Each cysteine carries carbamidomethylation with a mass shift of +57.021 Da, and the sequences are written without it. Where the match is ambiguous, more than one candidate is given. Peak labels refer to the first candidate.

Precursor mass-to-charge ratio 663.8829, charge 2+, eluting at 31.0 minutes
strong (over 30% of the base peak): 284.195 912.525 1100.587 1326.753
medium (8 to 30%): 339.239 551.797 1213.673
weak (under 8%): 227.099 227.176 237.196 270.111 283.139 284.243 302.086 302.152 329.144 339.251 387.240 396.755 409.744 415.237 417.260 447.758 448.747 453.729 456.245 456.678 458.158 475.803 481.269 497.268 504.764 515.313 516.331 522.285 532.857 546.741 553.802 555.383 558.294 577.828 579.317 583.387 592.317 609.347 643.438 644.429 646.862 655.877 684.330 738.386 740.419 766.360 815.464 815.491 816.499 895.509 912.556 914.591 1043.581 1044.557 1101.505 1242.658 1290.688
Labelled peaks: [(815.464, "y7"), (912.525, "y8 +P"), (1043.581, "y9 +M"), (522.285, "y9++"), (1100.587, "y10 +G"), (1213.673, "y11 +I"), (227.176, "b2 +LI"), (284.195, "b3 +G"), (415.237, "b4 +M"), (684.330, "b7 +PGD"), (895.509, "y8-NH3"), (447.758, "y8-H2O++"), (387.240, "a4"), (1326.753, "prec"), (302.152, "internal-IGM"), (497.268, "internal-PGDKV")]
Best hit: LIGMPGDKVQIR (confidence 99%)
Mods: none
Molecular formula: C58H103N17O16S
Monoisotopic mass: 1325.7489 Da
Precursor error: +1.7 ppm
Bond coverage: 6 of 11
From protein: Signal peptidase I (CCNA_01629, A0A0H3C8K1)
Species: Caulobacter vibrioides
Precursor neutral mass: 1325.751 Da
Order not shown by the fragments: G6-D7, K8-R12

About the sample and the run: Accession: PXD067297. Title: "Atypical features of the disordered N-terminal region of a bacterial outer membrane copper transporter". The sample was sourced from Caulobacter vibrioides NA1000. Sample conditions: strain: NA1000; medium: PYE. Digested with trypsin. For these measurements the instrument was timsTOF Pro.